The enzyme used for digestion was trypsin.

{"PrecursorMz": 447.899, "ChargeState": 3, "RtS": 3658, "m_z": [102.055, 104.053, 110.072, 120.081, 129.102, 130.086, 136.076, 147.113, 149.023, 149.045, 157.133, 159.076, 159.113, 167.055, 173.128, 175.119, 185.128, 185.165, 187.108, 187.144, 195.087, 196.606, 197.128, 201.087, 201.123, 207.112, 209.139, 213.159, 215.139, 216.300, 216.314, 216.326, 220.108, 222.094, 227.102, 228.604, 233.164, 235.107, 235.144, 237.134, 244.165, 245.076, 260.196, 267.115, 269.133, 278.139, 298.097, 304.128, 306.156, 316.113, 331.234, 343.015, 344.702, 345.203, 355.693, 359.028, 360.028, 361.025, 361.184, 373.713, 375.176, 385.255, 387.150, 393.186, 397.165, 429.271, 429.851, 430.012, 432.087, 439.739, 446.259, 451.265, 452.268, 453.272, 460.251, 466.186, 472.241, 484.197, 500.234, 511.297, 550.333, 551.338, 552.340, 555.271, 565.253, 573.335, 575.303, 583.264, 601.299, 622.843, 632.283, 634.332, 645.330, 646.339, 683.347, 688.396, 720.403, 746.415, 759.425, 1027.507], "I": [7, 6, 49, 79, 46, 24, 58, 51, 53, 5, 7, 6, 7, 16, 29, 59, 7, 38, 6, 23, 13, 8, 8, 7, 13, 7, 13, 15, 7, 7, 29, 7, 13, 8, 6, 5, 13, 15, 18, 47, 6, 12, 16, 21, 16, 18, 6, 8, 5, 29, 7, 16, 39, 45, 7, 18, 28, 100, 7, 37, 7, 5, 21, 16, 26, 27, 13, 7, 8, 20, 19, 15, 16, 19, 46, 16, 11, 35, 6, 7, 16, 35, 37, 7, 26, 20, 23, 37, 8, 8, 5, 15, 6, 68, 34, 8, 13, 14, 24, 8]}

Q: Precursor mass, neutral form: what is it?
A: The m/z less the proton mass (1.00728), all multiplied by 3, is 1340.675 Da.

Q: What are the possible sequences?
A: VHC(+57.02)SVLAEDAIK 0.99

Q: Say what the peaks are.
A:
y1: 147.113
y2: 260.196
y3: 331.234
y4: 446.259
y5: 575.303
y6: 646.339
y7: 759.425
b2: 237.134
b3: 397.165
b4: 484.197
b5: 583.264
y1-H2O: 129.102
y1-NH3: 130.086
b4-H2O: 466.186
b5-H2O: 565.253
a2: 209.139
a5: 555.271
int(AED): 316.113
int(AEDA): 387.150
immonium E: 102.055
immonium H: 110.072

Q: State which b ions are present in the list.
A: b2, b3, b4 and b5.